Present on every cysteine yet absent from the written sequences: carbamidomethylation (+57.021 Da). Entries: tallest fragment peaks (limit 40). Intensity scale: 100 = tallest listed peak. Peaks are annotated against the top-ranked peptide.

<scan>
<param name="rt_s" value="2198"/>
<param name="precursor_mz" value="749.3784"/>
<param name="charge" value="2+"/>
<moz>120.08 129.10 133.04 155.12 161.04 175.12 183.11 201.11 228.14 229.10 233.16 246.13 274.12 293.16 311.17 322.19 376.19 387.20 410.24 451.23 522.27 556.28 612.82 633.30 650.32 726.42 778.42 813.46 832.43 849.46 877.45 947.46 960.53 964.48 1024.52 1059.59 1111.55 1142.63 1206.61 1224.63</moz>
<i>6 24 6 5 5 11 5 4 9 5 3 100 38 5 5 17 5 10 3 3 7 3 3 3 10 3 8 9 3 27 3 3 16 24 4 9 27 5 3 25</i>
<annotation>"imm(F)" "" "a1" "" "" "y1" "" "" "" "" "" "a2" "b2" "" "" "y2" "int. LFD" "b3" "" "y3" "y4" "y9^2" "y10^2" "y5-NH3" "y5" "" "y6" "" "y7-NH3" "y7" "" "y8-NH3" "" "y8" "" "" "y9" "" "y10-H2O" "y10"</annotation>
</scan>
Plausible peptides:
#1 CILFDAKQAEFR (prob. 99%)
Mods: only the fixed ones
Error: -1.6 ppm
Explained intensity: 74%

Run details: Sample details: run type: standard. Fragmentation by HCD. Source: synthetic peptides.